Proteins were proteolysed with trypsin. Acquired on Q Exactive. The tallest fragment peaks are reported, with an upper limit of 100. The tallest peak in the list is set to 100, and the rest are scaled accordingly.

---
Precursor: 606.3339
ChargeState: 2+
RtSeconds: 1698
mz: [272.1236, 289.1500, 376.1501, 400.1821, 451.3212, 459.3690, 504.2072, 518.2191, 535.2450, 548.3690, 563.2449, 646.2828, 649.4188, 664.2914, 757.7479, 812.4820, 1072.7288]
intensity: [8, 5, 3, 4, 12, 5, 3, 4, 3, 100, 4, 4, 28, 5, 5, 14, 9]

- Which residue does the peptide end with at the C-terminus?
  K = lysine.

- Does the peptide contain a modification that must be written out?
  Yes. Mods: a TMTpro tag on K8.

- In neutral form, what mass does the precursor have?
  1210.653 Da [(m/z − 1.00728) × 2].

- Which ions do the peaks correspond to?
  451.32 = y1; 548.37 = y2; 649.42 = y3; 812.48 = y4; 272.12 = b3; 400.18 = b4; 563.24 = b5; 664.29 = b6; 646.28 = b6-18

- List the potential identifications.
  AAEQYTPK[TMTpro]
Certainty: high

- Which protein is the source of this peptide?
  Fatty acid synthase (FASN, P49327), residues 2429 to 2436.